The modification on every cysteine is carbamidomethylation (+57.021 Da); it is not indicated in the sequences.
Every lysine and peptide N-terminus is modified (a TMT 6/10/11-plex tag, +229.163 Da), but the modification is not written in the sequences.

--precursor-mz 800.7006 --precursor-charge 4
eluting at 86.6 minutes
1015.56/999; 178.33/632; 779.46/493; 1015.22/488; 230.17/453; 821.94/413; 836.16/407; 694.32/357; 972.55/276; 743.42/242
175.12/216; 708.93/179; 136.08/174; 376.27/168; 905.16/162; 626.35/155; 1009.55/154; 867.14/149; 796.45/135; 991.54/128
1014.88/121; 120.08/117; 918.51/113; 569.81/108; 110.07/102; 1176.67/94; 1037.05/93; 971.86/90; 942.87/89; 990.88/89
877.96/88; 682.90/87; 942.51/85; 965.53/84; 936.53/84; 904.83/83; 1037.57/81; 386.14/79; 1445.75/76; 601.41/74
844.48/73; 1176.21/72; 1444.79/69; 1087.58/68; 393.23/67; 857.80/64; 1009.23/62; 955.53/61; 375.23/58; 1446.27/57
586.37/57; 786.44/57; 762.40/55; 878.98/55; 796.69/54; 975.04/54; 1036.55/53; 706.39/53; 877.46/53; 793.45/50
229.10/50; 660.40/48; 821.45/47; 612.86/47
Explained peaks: 136.08 imm Y | 175.12 y1 | 230.17 intact tag | 375.23 y3 | 393.23 b1 | 569.81 b6++ | 586.37 int(DLK) | 601.41 y5 | 626.35 b7++ | 682.90 b8++ | 694.32 b4 | 743.42 b13+++ | 779.46 y12++ | 796.45 p-NH3++++ | 821.94 b10++ | 836.16 y18+++ | 844.48 y8 | 867.14 b17+++ | 904.83 b18+++ | 905.16 b18+++ iso1 | 918.51 y14++ | 936.53 y21+++ | 942.51 b19+++ | 955.53 y9-NH3 | 972.55 y9 | 975.04 y15++ | 1009.23 b21+++ | 1009.55 b21+++ iso1 | 1087.58 y10
Putative peptide: YGEDSKLIYDLKDQGGELLSLR
Probability: 0.99
Mods: only the fixed ones
Elemental formula: C135[13C]12H238N31[15N]3O44
Monoisotopic mass: 3198.7745 Da
Mass error: -0.4 ppm
Bond coverage: 13 of 21
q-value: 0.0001
Protein match: Histidine--tRNA ligase, cytoplasmic (HARS1, P12081)
Species: Homo sapiens
Measured neutral mass: 3198.773 Da
Residues whose order the peaks leave open: G2-D4, S5-K6, Y9-D10, L11-K12, G15-E17, S20-L21

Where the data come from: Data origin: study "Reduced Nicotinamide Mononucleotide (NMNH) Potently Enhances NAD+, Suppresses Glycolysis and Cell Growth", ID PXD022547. The material is from Homo sapiens. Experimental condition: material: cultured cells. The digest was prepared with trypsin. The fragmentation method was HCD, and the measurements were made on Orbitrap Fusion Lumos.